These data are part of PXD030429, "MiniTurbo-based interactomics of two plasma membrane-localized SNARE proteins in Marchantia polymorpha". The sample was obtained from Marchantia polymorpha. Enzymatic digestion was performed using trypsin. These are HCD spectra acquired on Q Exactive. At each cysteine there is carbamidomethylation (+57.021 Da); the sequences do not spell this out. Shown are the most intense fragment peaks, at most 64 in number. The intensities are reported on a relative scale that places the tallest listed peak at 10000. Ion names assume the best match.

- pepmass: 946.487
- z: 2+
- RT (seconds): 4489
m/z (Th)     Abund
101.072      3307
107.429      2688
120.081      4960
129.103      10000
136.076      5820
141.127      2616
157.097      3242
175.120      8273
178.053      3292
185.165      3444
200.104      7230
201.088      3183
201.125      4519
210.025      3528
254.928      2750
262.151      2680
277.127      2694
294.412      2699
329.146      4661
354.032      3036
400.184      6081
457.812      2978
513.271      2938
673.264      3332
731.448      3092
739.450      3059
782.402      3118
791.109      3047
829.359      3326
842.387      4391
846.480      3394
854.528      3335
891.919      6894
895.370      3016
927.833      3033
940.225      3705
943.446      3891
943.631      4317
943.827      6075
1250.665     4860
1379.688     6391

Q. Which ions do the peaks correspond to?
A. {"175.120": "y1 +R", "262.151": "y2 +S", "731.448": "y6", "846.480": "y7 +D", "1250.665": "y11", "200.104": "b2 +AQ", "329.146": "b3 +E", "400.184": "b4 +A", "513.271": "b5 +I", "101.072": "Q immonium", "136.076": "Y immonium"}

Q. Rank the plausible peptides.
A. {"AQEAIEYGLADKVIESR": "90%"}

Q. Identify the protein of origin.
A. ATP-dependent Clp protease proteolytic subunit (AXG93_4735s1030, A0A176WNJ4), residues 349 to 365.

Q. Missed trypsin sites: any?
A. 1, C-terminal to K12.